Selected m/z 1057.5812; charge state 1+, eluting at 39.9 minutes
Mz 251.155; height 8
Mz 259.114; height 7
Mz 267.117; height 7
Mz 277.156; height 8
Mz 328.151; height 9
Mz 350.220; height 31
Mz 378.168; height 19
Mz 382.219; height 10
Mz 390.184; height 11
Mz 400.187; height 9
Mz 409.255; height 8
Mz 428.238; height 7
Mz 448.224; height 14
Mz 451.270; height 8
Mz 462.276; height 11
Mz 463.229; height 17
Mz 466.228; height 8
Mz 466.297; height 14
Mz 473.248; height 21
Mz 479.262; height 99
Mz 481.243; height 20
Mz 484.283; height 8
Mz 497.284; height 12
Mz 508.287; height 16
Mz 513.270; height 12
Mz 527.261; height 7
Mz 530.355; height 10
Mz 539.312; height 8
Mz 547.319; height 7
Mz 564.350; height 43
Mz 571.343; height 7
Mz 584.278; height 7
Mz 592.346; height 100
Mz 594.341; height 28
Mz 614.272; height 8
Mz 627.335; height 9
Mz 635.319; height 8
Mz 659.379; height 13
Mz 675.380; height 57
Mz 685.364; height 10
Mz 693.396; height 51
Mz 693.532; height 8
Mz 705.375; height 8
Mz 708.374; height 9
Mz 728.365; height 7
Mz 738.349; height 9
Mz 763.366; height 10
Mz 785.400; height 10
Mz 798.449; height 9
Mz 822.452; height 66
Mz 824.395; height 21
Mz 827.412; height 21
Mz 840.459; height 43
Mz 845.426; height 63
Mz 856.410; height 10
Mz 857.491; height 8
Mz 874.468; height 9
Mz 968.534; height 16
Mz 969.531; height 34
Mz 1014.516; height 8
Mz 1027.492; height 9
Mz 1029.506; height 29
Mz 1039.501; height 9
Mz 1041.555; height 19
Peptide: VLHELTFQA, probability 0.99
Calculated mass: 1056.5604 Da; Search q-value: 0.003; Neutral mass: 1056.574 Da; Order not shown by the fragments: V1-L2
Fragment ions:
251.155,int(LH)
350.220,b3
448.224,y4-H2O
451.270,a4
466.228,y4
479.262,b4
481.243,int(HELT)
564.350,a5
592.346,b5
675.380,b6-H2O
693.396,b6
708.374,y6
822.452,b7-H2O
827.412,y7-H2O
840.459,b7
845.426,y7
968.534,b8

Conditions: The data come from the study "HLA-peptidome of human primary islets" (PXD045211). The sample under study is from Homo sapiens. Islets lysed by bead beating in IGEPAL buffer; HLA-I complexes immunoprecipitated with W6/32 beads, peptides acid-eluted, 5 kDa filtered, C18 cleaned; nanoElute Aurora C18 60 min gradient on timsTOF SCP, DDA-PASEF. Sample details: material: pancreatic islets; clinical group: non-diabetic donor; treatment: none (untreated); extract: HLA class I-bound peptides (W6/32 immunoprecipitation). Peptides analyzed as is, no protease digest. The mass spectrometer used for acquisition was timsTOF SCP.